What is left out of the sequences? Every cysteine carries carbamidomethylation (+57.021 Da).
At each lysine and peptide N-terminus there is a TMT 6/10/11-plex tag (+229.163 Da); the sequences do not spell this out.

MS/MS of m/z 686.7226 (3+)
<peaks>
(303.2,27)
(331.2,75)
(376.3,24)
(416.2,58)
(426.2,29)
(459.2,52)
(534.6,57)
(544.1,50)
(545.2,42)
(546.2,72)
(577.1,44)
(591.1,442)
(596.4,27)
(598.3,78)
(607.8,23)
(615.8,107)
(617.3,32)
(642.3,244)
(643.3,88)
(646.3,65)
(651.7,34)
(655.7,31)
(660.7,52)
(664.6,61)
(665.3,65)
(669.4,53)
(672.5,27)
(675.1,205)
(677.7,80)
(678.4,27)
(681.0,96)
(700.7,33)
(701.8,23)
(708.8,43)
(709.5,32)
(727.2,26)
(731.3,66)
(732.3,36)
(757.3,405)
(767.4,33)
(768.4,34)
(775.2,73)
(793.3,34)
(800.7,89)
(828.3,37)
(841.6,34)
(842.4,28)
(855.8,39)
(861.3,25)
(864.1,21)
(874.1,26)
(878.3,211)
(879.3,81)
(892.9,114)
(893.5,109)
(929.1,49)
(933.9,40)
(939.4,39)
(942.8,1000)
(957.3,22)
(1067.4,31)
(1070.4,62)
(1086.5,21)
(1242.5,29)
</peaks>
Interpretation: SLLVPVDNIFNASQGVR - near certain
Theoretical neutral mass: 2057.1472 Da; Precursor error: -0.6 ppm; Share of listed intensity explained: 59%; Bond coverage: 9 of 16; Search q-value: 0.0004; Protein: E3 ubiquitin-protein ligase MYCBP2 (Mycbp2, Q7TPH6); Position in protein: 2542-2558; Organism: Mus musculus; Residues the ladder does not order: S1-V4, P5-I9
Matched peaks: b16++ (942.8), b9++ (591.1), b12++ (757.3), b4+ (642.3), y8+ (878.3), b15++ (892.9), p-H2O+++ (681.0), b13++ (800.7), b4+ isotope (643.3), y8+ isotope (879.3), y3+ (331.2), y5+ (546.2), y7+ (731.3), y4+ (459.2), y13++ (708.8), y7+ isotope (732.3), y6+ (617.3)

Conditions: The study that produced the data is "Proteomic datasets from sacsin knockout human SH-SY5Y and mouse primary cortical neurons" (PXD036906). Derived from Mus musculus. For digestion, trypsin was used. Fragmented using CID. The fragment scans are low resolution (about ±0.5 m/z).